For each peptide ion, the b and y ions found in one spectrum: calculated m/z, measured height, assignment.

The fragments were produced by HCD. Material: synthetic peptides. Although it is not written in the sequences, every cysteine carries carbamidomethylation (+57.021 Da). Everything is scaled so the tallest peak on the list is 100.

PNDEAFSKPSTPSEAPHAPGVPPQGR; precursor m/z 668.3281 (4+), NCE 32
-----
175.119: 3.0% = y1
212.103: 14.0% = b2
232.140: 1.0% = y2
277.656: 12.0% = y5^2
327.130: 14.0% = b3
404.227: 13.0% = y8^2
439.746: 2.0% = y9^2
456.173: 10.0% = b4
457.252: 6.0% = y4
499.592: 2.0% = y15^3
508.275: 3.0% = y10^2
527.210: 8.0% = b5
554.305: 51.0% = y5
556.802: 9.0% = y11^2
587.772: 1.0% = b11^2
592.320: 4.0% = y12^2
594.636: 5.0% = y18^3
598.276: 15.0% = b17^3
621.955: 5.0% = b18^3
637.334: 3.0% = y19^3
653.373: 5.0% = y6
666.345: 1.0% = y20^3
673.313: 2.0% = b20^3
674.278: 7.0% = b6
700.357: 3.0% = y14^2
706.336: 2.0% = b21^3
710.394: 8.0% = y7
715.368: 3.0% = y21^3
739.047: 4.0% = y22^3
744.336: 4.0% = b14^2
748.884: 24.0% = y15^2
761.310: 4.0% = b7
779.855: 6.0% = b15^2
782.061: 2.0% = y23^3
799.408: 6.0% = y16^2
807.447: 100.0% = y8
820.403: 6.0% = y24^3
828.381: 2.0% = b16^2
842.924: 5.0% = y17^2
858.417: 7.0% = y25^3
878.484: 15.0% = y9
889.405: 6.0% = b8
891.450: 25.0% = y18^2
896.910: 3.0% = b17^2
932.429: 3.0% = b18^2
955.498: 1.0% = y19^2
999.014: 1.0% = y20^2
1015.543: 3.0% = y10
1112.596: 9.0% = y11
1174.537: 2.0% = b11
1183.633: 2.0% = y12
1496.760: 1.0% = y15
-----

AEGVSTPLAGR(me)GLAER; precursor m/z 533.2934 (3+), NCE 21
-----
201.087: 20.0% = b2
258.108: 7.0% = b3
357.177: 9.0% = b4
444.209: 1.0% = b5
527.312: 25.0% = y10^2
577.836: 10.0% = y11^2
621.352: 84.0% = y12^2
670.886: 8.0% = y13^2
699.397: 100.0% = y14^2
763.918: 2.0% = y15^2
-----

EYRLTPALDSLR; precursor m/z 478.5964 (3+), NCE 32
-----
175.119: 23.0% = y1
288.203: 6.0% = y2
302.177: 3.0% = y5^2
332.177: 2.0% = b5^2
375.235: 58.0% = y3
380.703: 9.0% = b6^2
386.222: 19.0% = y7^2
416.222: 5.0% = b7^2
449.214: 8.0% = b3
490.262: 100.0% = y4
562.298: 5.0% = b4
571.338: 2.0% = y10^2
603.346: 70.0% = y5
652.870: 2.0% = y11^2
663.346: 36.0% = b5
674.383: 39.0% = y6
771.436: 26.0% = y7
831.436: 39.0% = b7
-----

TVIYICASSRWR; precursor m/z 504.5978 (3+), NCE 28
-----
201.123: 14.0% = b2
314.207: 2.0% = b3
461.719: 3.0% = y7^2
518.261: 13.0% = y8^2
599.793: 37.0% = y9^2
656.335: 100.0% = y10^2
705.869: 3.0% = y11^2
-----

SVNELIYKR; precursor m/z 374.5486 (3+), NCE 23
-----
175.119: 13.0% = y1
187.108: 12.0% = b2
303.214: 1.0% = y2
346.726: 3.0% = y5^2
411.248: 4.0% = y6^2
466.277: 9.0% = y3
468.269: 100.0% = y7^2
474.263: 1.0% = b8^2
517.803: 9.0% = y8^2
579.361: 10.0% = y4
692.445: 13.0% = y5
821.488: 1.0% = y6
-----

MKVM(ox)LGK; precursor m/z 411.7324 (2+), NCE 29
-----
147.113: 13.0% = y1
204.134: 21.0% = y2
260.143: 16.0% = b2
317.218: 26.0% = y3
346.212: 34.0% = y6^2
359.211: 9.0% = b3
464.254: 22.0% = y4
506.247: 3.0% = b4
563.322: 100.0% = y5
619.331: 2.0% = b5
676.352: 2.0% = b6
691.417: 49.0% = y6
-----

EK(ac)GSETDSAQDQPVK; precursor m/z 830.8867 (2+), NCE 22
-----
147.113: 28.0% = y1
246.181: 3.0% = y2
300.155: 46.0% = b2
343.234: 100.0% = y3
357.177: 10.0% = b3
444.209: 8.0% = b4
471.293: 25.0% = y4
538.231: 2.0% = b10^2
573.251: 13.0% = b5
586.320: 27.0% = y5
652.802: 1.0% = y12^2
674.299: 5.0% = b6
681.313: 17.0% = y13^2
714.378: 29.0% = y6
757.834: 1.0% = b14^2
766.365: 12.0% = y14^2
785.415: 26.0% = y7
789.326: 9.0% = b7
872.447: 43.0% = y8
876.358: 3.0% = b8
947.395: 5.0% = b9
987.474: 53.0% = y9
1075.454: 4.0% = b10
1088.522: 72.0% = y10
1190.481: 12.0% = b11
1217.564: 27.0% = y11
1304.596: 16.0% = y12
1318.539: 15.0% = b12
1361.618: 77.0% = y13
1514.661: 5.0% = b14
-----

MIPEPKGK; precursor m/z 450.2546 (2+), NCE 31
-----
147.113: 1.0% = y1
204.134: 6.0% = y2
245.132: 19.0% = b2
328.192: 85.0% = y6^2
332.229: 3.0% = y3
384.734: 1.0% = y7^2
429.282: 100.0% = y4
558.325: 7.0% = y5
655.377: 94.0% = y6
768.461: 2.0% = y7
-----

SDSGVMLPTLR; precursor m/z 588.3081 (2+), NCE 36
-----
175.119: 21.0% = y1
203.066: 26.0% = b2
290.098: 4.0% = b3
347.120: 7.0% = b4
446.188: 4.0% = b5
486.303: 57.0% = y4
599.388: 31.0% = y5
730.428: 100.0% = y6
829.496: 12.0% = y7
886.518: 23.0% = y8
973.550: 18.0% = y9
-----